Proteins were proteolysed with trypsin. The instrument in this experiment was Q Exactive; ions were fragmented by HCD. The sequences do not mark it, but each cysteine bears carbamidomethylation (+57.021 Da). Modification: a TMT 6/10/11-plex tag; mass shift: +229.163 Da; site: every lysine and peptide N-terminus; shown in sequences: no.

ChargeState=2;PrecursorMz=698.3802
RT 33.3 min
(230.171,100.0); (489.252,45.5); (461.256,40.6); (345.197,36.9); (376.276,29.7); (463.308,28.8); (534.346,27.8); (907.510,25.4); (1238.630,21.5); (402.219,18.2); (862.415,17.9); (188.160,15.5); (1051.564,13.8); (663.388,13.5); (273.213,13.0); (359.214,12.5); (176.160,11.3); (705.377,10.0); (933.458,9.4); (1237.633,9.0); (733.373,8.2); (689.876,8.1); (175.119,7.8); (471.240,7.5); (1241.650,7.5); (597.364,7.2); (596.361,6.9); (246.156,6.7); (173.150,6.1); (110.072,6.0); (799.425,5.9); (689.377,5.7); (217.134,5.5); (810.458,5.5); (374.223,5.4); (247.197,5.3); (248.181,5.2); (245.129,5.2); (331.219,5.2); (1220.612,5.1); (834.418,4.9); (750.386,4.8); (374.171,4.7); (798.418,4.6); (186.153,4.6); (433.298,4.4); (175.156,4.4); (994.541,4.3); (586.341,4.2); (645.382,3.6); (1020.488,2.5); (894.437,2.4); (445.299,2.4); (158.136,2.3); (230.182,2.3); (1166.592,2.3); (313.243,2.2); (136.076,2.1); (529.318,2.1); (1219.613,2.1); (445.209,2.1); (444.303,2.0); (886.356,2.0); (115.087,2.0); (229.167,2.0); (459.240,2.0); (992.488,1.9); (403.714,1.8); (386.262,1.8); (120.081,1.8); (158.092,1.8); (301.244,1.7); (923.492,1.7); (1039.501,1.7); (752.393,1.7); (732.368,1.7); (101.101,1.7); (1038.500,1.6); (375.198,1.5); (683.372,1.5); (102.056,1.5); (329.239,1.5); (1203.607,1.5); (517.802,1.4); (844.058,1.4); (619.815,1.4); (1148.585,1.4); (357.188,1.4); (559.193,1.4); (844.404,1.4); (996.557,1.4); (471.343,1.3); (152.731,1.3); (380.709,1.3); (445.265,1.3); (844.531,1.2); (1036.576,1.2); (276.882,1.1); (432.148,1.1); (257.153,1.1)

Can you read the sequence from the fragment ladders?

The precursor ion at m/z 698.3802 carries charge 2+, so its neutral mass is 1394.746 Da.

Stepping through the y ions from the C-terminus, beginning from water plus a proton (19.018):
y1 376.276: +357.258 = K(+229.16)
y2 463.308: +87.032 = S
y3 534.346: +71.038 = A
y4 663.388: +129.042 = E
y5 810.458: +147.070 = F
y6 907.510: +97.052 = P
y7 994.541: +87.031 = S
y8 1051.564: +57.023 = G
Final y -> MH+: 344.19 = D with the terminal +229.16

Reading the b ions from the N-terminus, with a proton (1.007) as the start:
b1 345.197: +344.190 = D with the terminal +229.16
b2 402.219: +57.022 = G
b3 489.252: +87.033 = S
b5 733.373: +244.121 = perhaps F + P, or L/I + M (order unknown)
b6 862.415: +129.042 = E
b7 933.458: +71.043 = A
b8 1020.488: +87.030 = S
Spacing between the final b ion and MH+ minus water: 357.25 = K(+229.16)

Peptide: DGSPFEASK | calculated mass: 1394.745 Da.

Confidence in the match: high
Annotation:
| m/z | ion |
|---|---|
| 102.056 | imm(E) |
| 120.081 | imm(F) |
| 217.134 | int. PF-28 |
| 230.171 | whole tag |
| 245.129 | int. PF |
| 345.197 | b1 |
| 374.171 | int. PFE |
| 374.223 | a2 |
| 376.276 | y1 |
| 402.219 | b2 |
| 445.209 | int. PFEA |
| 445.299 | y2-18 |
| 461.256 | a3 |
| 463.308 | y2 |
| 471.240 | b3-18 |
| 489.252 | b3 |
| 534.346 | y3 |
| 645.382 | y4-18 |
| 663.388 | y4 |
| 689.377 | prec-18^2 |
| 689.876 | prec-18^2+i |
| 705.377 | a5 |
| 733.373 | b5 |
| 810.458 | y5 |
| 834.418 | a6 |
| 844.404 | b6-18 |
| 862.415 | b6 |
| 907.510 | y6 |
| 933.458 | b7 |
| 992.488 | a8 |
| 994.541 | y7 |
| 1020.488 | b8 |
| 1051.564 | y8 |
Another precursor seems to contribute: ELGGPDYGK (2+), giving y2 433.298, b3 529.318, b4 586.341, y3 596.361, b6 798.418